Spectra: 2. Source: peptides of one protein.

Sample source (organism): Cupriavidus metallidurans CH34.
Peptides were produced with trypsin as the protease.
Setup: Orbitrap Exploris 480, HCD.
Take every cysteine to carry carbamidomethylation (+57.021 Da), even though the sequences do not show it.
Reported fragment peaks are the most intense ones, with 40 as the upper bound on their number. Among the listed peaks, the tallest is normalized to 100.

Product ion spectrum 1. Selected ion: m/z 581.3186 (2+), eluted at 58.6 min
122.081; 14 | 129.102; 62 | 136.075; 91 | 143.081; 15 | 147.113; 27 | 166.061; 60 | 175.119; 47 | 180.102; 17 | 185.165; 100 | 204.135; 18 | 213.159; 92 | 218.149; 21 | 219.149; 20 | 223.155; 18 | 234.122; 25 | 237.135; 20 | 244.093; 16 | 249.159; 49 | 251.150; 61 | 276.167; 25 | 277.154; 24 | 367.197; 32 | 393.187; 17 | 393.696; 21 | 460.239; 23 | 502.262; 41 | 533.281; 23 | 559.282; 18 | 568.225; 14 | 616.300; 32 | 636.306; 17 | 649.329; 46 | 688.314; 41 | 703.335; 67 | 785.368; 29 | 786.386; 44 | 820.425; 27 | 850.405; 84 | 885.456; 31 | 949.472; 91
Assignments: y1 175.119, y5 559.282, y6 616.300, y7 703.335, y8 850.405, y9 949.472, b2 213.159, a2 185.165
Candidate: IVVFSGPGTER
Confidence: secure

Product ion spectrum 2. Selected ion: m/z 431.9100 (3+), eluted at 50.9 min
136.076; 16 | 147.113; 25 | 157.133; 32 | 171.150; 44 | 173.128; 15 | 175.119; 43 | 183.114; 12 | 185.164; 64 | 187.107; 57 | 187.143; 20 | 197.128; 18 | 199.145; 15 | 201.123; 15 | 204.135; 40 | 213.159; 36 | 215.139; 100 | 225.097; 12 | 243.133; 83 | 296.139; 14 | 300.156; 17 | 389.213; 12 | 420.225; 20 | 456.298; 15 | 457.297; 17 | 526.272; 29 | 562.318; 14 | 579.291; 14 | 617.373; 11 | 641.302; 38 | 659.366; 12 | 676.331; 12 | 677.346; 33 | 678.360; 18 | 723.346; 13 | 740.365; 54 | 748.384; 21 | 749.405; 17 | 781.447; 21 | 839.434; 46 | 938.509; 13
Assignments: y1 147.113, y3 389.213, y4 526.272, y5 641.302, y6 740.365, y7 839.434, y7++ 420.225, y8 938.509, b2 243.133, y6-NH3 723.346, a2 215.139
Candidate: IELVVVDHQNK
Confidence: secure

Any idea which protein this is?
ABC-type transporter, periplasmic component possible urea/short-chain amide ABC transporter up with Au (Rmet_1640, Q1LMV3).

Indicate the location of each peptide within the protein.
IELVVVDHQNK (78-88), IVVFSGPGTER (130-140).

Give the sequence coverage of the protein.
22/412 residues (5%).